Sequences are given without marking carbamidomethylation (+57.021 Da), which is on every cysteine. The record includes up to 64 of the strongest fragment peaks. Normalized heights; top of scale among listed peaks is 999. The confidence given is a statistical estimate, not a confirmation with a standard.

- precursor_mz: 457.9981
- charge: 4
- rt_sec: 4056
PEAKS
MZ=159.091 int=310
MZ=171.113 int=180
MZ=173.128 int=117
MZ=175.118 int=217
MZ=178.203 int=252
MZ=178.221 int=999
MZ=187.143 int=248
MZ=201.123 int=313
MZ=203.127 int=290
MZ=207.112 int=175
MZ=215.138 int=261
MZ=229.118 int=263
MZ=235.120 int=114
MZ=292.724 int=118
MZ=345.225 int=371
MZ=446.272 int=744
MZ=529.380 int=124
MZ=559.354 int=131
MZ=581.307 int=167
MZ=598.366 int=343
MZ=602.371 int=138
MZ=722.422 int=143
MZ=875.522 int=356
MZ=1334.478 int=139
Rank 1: VEAK(+114.04)LEHWYITGLR, probability 90%
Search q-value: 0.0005
Taxon: Homo sapiens
Measured neutral mass: 1827.963 Da
Stretches of unproven order: V1-E2, A3-W8, G12-L13
Matched peaks: y4 = 446.27; y3 = 345.23; a2 = 201.12; imm W = 159.09; b2 = 229.12; y1 = 175.12; y6 = 722.42; y5 = 559.35

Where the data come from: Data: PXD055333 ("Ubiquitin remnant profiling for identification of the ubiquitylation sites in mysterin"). The sample was obtained from Homo sapiens. Enzyme: trypsin. How were the spectra acquired? On Orbitrap Fusion Lumos, using HCD.